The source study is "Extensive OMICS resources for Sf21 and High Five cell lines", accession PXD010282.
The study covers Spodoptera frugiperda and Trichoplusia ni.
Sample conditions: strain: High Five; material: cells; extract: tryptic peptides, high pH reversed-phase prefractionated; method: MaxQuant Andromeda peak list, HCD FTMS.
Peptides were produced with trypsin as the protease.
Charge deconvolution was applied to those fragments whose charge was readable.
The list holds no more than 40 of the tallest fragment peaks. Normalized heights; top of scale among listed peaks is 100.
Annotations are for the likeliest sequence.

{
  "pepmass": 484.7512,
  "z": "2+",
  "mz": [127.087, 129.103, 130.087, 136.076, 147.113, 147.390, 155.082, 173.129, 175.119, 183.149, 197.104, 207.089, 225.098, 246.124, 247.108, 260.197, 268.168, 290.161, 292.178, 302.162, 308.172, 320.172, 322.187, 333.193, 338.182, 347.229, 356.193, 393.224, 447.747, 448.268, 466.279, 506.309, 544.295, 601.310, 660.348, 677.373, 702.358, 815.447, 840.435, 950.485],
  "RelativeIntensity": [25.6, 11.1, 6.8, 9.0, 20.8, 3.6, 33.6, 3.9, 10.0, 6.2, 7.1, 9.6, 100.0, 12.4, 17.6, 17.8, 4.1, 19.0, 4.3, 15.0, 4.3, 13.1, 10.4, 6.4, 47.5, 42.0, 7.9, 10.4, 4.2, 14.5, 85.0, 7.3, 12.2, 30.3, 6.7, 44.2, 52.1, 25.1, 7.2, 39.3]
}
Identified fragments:
175.119 → y1
322.187 → y2
393.224 → y3
506.309 → y4
677.373 → y6
840.435 → y7
302.162 → y5-NH3++
660.348 → y6-NH3
136.076 → imm. Y
Top hit: QYGNLAFR (90%)
Monoisotopic mass: 967.4876 Da | Error: +0.3 ppm | Share of listed intensity explained: 15% | Backbone bonds with an ion: 6 of 7 | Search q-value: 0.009 | Organism: Trichoplusia ni | Observed mass: 967.488 Da